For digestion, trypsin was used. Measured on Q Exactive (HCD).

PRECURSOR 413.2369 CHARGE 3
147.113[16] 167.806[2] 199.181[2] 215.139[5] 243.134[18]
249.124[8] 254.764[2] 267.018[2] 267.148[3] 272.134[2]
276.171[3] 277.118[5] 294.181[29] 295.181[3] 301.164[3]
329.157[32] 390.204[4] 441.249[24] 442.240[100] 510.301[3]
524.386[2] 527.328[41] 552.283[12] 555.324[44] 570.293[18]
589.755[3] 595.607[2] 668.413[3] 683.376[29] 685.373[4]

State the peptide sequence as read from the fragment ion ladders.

Precursor m/z 413.2369 at 3+ works out to 1236.689 Da neutral mass.

The y-ion series, read from the C-terminus, with a start of 19.018 (water plus a proton):
y1 147.113: +128.095 = K
y2 294.181: +147.068 = F
y3 441.249: +147.068 = F
y4 570.293: +129.044 = E
y5 683.376: +113.083 = L/I
Remainder from the last y ion to MH+: 554.32 = a stretch that the mass alone does not identify

b ions: N-terminus first, starting mass one proton (1.007):
b2 272.134: +271.127 = tentatively D + R, order unknown
b3 329.157: +57.023 = G
b4 442.240: +113.083 = L/I
b5 555.324: +113.084 = L/I
b6 668.413: +113.089 = L/I

From these steps alone: <gap 271.127>GLLLEFFK. Each L may be isoleucine.

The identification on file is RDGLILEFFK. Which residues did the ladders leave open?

RD accounts for the 271.127 gap (calc. 271.128).
Total: 1236.687 Da calculated, 1236.689 Da from the precursor.

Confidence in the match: confident, 99%
Assignments: 147.11 [y1+]; 215.14 [internal LE-CO]; 243.13 [internal LE]; 249.12 [internal EF-CO]; 272.13 [b2+]; 276.17 [y2-H2O+]; 277.12 [internal EF]; 294.18 [y2+]; 301.16 [a3+]; 329.16 [b3+]; 390.20 [internal LEF]; 441.25 [y3+]; 442.24 [b4+]; 527.33 [a5+]; 552.28 [y4-H2O+]; 555.32 [b5+]; 570.29 [y4+]; 668.41 [b6+]; 683.38 [y5+]